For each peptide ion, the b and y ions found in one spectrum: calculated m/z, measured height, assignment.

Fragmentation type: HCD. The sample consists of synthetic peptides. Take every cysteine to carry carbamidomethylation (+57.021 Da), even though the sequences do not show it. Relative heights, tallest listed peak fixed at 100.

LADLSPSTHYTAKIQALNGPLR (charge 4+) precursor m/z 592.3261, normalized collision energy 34
175.119(38) <y1>, 185.128(81) <b2>,
288.203(2) <y2>, 300.155(84) <b3>,
335.206(1) <y6++>, 385.256(15) <y3>,
413.239(2) <b4>, 434.754(5) <y8++>,
442.277(54) <y4>, 491.296(5) <y9++>,
500.268(13) <b14+++>, 500.271(13) <b5>,
527.967(16) <y14+++>, 555.343(16) <y10++>,
556.320(66) <y5>, 561.649(9) <y15+++>,
590.660(11) <y16+++>, 590.862(5) <y11++>,
597.324(4) <b6>, 604.328(1) <b17+++>,
623.011(100) <y17+++>, 641.385(15) <y12++>,
652.022(60) <y18+++>, 669.404(46) <y6>,
684.356(8) <b7>, 689.716(9) <y19+++>,
693.357(9) <b13++>, 722.917(26) <y13++>,
728.059(16) <y20+++>, 731.395(2) <b21+++>,
740.441(74) <y7>, 751.738(8) <y21+++>,
791.447(27) <y14++>, 841.970(11) <y15++>,
868.500(66) <y8>, 885.487(18) <y16++>,
934.013(72) <y17++>, 977.529(35) <y18++>,
981.584(27) <y9>, 1034.071(4) <y19++>,
1109.679(9) <y10>, 1180.716(7) <y11>,
1281.764(13) <y12>, 1444.827(9) <y13>

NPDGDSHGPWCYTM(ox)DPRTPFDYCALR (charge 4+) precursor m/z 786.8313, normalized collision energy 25
175.119(1) <y1>, 212.103(3) <b2>,
327.130(1) <b3>, 519.271(1) <y4>,
586.936(1) <y14+++>, 612.230(1) <b11++>,
641.291(1) <y15+++>, 682.334(4) <y5>,
694.634(1) <y16+++>, 698.346(100) <y11++>,
723.269(1) <b7>, 744.286(1) <b13++>,
755.859(2) <y12++>, 797.361(1) <y6>,
808.019(3) <y19+++>, 829.377(8) <y13++>,
875.317(16) <b15++>, 879.901(10) <y14++>,
882.716(3) <y21+++>, 921.058(1) <y22+++>,
940.065(11) <y23+++>, 961.432(12) <y15++>,
978.407(13) <y24+++>, 1010.758(3) <y25+++>,
1041.448(5) <y16++>, 1063.423(2) <b10>,
1183.014(1) <y18++>, 1223.453(1) <b11>

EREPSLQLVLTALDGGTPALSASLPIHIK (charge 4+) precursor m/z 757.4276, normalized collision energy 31
147.113(27) <y1>, 260.197(14) <y2>,
397.256(22) <y3>, 420.714(44) <b7++>,
477.256(98) <b8++>, 526.790(82) <b9++>,
583.332(31) <b10++>, 607.393(86) <y5>,
623.880(89) <y12++>, 633.856(27) <b11++>,
712.362(29) <b6>, 731.425(33) <y15++>,
788.938(57) <y16++>, 807.509(35) <y7>,
840.421(76) <b7>, 845.480(60) <y17++>,
878.546(24) <y8>, 880.999(22) <y18++>,
931.523(49) <y19++>, 953.505(100) <b8>,
965.578(65) <y9>, 966.553(35) <y28+++>,
988.065(30) <y20++>, 1052.573(61) <b9>,
1078.662(31) <y10>, 1246.752(89) <y12>

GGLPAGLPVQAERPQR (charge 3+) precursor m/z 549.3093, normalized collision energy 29
175.119(2) <y1>, 228.134(5) <b3>,
278.669(1) <y4++>, 325.187(2) <b4>,
396.224(2) <b5>, 400.230(1) <y3>,
442.738(1) <y7++>, 453.246(1) <b6>,
492.273(1) <y8++>, 540.799(57) <y9++>,
556.331(2) <y4>, 566.330(1) <b7>,
597.341(5) <y10++>, 625.852(57) <y11++>,
661.370(47) <y12++>, 709.897(100) <y13++>,
884.470(1) <y7>, 1080.591(1) <y9>

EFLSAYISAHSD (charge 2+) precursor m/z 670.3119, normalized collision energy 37
134.045(10) <y1>, 277.118(86) <b2>,
358.136(100) <y3>, 429.173(24) <y4>,
516.205(54) <y5>, 629.289(31) <y6>,
792.352(26) <y7>, 863.389(11) <y8>,
950.421(21) <y9>, 1063.505(10) <y10>

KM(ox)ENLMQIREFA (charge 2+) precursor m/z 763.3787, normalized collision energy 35
237.123(5) <y2>, 276.138(9) <b2>,
382.208(2) <y6++>, 405.180(4) <b3>,
522.267(27) <y4>, 580.799(3) <b9++>,
632.307(4) <b5>, 635.351(24) <y5>,
645.321(5) <b10++>, 763.410(100) <y6>,
894.450(69) <y7>, 1007.534(32) <y8>,
1121.577(33) <y9>, 1250.620(46) <y10>,
1397.655(5) <y11>

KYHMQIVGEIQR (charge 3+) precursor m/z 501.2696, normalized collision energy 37
175.119(17) <y1>, 208.634(1) <y3++>,
215.116(1) <b3++>, 280.636(7) <b4++>,
292.166(2) <b2>, 303.178(7) <y2>,
344.665(13) <b5++>, 351.201(1) <y6++>,
401.207(4) <b6++>, 416.262(23) <y3>,
429.224(9) <b3>, 450.742(1) <b7++>,
545.304(9) <y4>, 560.265(8) <b4>,
602.326(100) <y5>, 605.822(1) <y10++>,
664.345(1) <b11++>, 688.324(15) <b5>,
701.394(41) <y6>, 801.408(5) <b6>,
814.478(8) <y7>, 900.476(1) <b7>,
942.537(1) <y8>, 1073.577(1) <y9>,
1086.540(1) <b9>

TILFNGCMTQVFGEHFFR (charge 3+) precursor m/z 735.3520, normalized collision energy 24
175.119(4) <y1>, 215.139(63) <b2>,
322.187(2) <y2>, 328.223(20) <b3>,
469.256(3) <y3>, 470.227(4) <y7++>,
475.292(4) <b4>, 519.761(2) <y8++>,
606.315(6) <y4>, 634.315(6) <y10++>,
699.835(6) <y11++>, 779.850(12) <y12++>,
792.379(10) <y6>, 808.361(32) <y13++>,
865.382(59) <y14++>, 938.917(78) <y15++>,
995.459(100) <y16++>, 1038.516(7) <y8>,
1166.574(4) <y9>, 1267.622(3) <y10>

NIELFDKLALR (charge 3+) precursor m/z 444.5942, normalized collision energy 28
144.605(1) <y2++>, 175.119(8) <y1>,
180.124(1) <y3++>, 228.134(12) <b2>,
236.666(4) <y4++>, 288.203(10) <y2>,
300.713(8) <y5++>, 357.177(3) <b3>,
358.227(11) <y6++>, 359.240(37) <y3>,
431.761(47) <y7++>, 472.324(30) <y4>,
488.303(57) <y8++>, 552.824(100) <y9++>,
600.419(13) <y5>, 609.366(14) <y10++>,
715.446(17) <y6>, 732.356(1) <b6>,
862.515(15) <y7>, 975.599(2) <y8>,
1104.641(1) <y9>

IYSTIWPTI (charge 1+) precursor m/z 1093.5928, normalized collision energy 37
233.150(43) <y2>, 277.155(100) <b2>,
330.202(57) <y3>, 364.187(18) <b3>,
516.282(15) <y4>

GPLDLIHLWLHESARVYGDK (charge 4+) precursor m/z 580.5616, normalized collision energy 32
147.113(33) <y1>, 155.081(67) <b2>,
512.757(14) <y9++>, 570.962(35) <y14+++>,
581.286(52) <y10++>, 581.293(52) <y5>,
608.657(25) <y15+++>, 637.828(22) <y11++>,
646.351(14) <y16+++>, 684.694(69) <y17+++>,
722.388(100) <y18+++>, 730.868(64) <y12++>,
737.394(13) <y6>, 787.410(37) <y13++>,
791.922(13) <b14++>, 855.939(66) <y14++>,
895.463(27) <y8>, 1024.506(17) <y9>,
1029.550(13) <b18++>

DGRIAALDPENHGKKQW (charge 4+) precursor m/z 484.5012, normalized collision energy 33
165.082(1) <b3++>, 173.056(1) <b2>,
205.097(5) <y1>, 221.624(1) <b4++>,
257.143(5) <b5++>, 292.661(6) <b6++>,
323.687(1) <y5++>, 329.157(7) <b3>,
333.156(5) <y2>, 349.203(1) <b7++>,
375.193(25) <y9+++>, 392.217(3) <y6++>,
406.717(3) <b8++>, 413.535(2) <y10+++>,
442.241(8) <b4>, 449.238(7) <y7++>,
451.230(4) <y11+++>, 461.251(7) <y3>,
513.278(26) <b5>, 513.759(7) <y8++>,
519.764(1) <b10++>, 562.286(100) <y9++>,
584.315(69) <b6>, 607.324(2) <y16+++>,
619.799(19) <y10++>, 645.315(1) <b12++>,
646.367(5) <y5>, 676.341(5) <y11++>,
697.399(10) <b7>, 711.860(2) <y12++>,
747.378(1) <y13++>, 783.426(3) <y6>,
812.426(5) <b8>, 897.469(2) <y7>,
1026.512(1) <y8>, 1123.564(1) <y9>